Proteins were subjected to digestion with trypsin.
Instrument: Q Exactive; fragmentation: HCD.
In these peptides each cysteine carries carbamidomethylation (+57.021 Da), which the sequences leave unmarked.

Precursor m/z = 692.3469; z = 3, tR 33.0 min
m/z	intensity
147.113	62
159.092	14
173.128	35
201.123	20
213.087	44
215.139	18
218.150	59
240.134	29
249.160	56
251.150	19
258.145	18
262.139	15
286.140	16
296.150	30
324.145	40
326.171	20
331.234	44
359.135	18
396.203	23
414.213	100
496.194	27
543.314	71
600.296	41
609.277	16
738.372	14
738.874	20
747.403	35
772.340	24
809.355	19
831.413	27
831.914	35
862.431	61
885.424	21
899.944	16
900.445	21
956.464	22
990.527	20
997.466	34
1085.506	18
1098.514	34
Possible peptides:
  YLHWGDLAEKDGFPN[Deamidated]IAK (very high, 98%)
Monoisotopic mass: 2074.0160 Da
Precursor mass error: +1.4 ppm
Explained intensity: 86%
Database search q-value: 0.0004
Taxon: Acetivibrio thermocellus
Precursor neutral mass: 2074.019 Da
Marked peaks:
147.113  y1
159.092  imm(W)
201.123  y2-NH3
213.087  internal PN[Deamidated]
218.150  y2
240.134  internal EK-H2O
249.160  a2
251.150  internal LH
258.145  internal EK
286.140  internal GDL
296.150  internal HW-CO
324.145  internal HW
326.171  internal PN[Deamidated]I
331.234  y3
359.135  internal WGD
396.203  b3-H2O
414.213  b3
496.194  internal HWGD
543.314  y5
600.296  b4
738.372  y14^2+
738.874  y14^2+ iso1
747.403  y7
772.340  b6
831.413  y15^2+
831.914  y15^2+ iso1
862.431  y8
885.424  b7
899.944  y16^2+
900.445  y16^2+ iso1
956.464  b8
990.527  y9
1085.506  b9